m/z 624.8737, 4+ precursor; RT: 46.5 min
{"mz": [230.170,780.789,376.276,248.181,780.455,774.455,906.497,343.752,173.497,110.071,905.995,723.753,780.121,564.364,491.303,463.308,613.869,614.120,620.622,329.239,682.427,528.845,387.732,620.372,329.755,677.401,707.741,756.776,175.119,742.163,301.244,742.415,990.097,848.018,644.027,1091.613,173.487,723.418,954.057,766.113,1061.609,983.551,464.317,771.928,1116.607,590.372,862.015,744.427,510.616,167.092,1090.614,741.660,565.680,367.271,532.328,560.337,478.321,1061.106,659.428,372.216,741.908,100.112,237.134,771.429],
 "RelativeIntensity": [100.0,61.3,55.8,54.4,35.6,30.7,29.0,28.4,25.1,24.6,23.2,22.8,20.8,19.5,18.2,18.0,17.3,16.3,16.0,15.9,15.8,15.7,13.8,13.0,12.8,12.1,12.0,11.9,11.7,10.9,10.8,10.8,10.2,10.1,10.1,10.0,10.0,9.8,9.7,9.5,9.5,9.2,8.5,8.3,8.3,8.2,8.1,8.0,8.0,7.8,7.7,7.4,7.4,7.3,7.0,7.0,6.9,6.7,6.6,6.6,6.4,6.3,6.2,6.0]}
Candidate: [TMT6plex]-VK[TMT6plex]PTATAPRPSGTPSVDK[TMT6plex] (0.99)
PTMs: a TMT 6/10/11-plex tag on the N-terminus, a TMT 6/10/11-plex tag on K2 and a TMT 6/10/11-plex tag on K18
Formula: C102[13C]12H193N26[15N]3O32
Error: -0.9 ppm
Cleavages seen: 11 of 17
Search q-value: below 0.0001
Neutral mass: 2495.466 Da
Annotation: 230.170 is cleaved tag | 301.244 is a1 | 329.239 is b1 | 343.752 is b2^2 | 376.276 is y1 | 387.732 is y5^2 | 478.321 is b5^2 | 491.303 is y2 | 528.845 is b6^2 | 564.364 is b7^2 | 590.372 is y3 | 620.372 is precursor-H2O^4 | 620.622 is precursor-NH3^4 | 677.401 is y4 | 682.427 is b9-NH3^2 | 707.741 is b17^3 | 723.418 is y17^3 | 723.753 is y17^3 isotope | 771.429 is y13^2 | 771.928 is y13^2 isotope | 774.455 is y5 | 862.015 is b13^2 | 905.995 is y16^2 | 906.497 is y16^2 isotope | 954.057 is b15^2 | 1061.106 is b17^2 | 1061.609 is b17^2 isotope | 1116.607 is y9

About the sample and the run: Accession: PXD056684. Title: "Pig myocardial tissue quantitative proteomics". The sample originates from Sus scrofa domesticus. Conditions of this sample: strain: Large White; material: myocardial tissue. Proteins were cut into peptides with trypsin. These are HCD spectra acquired on Orbitrap Fusion.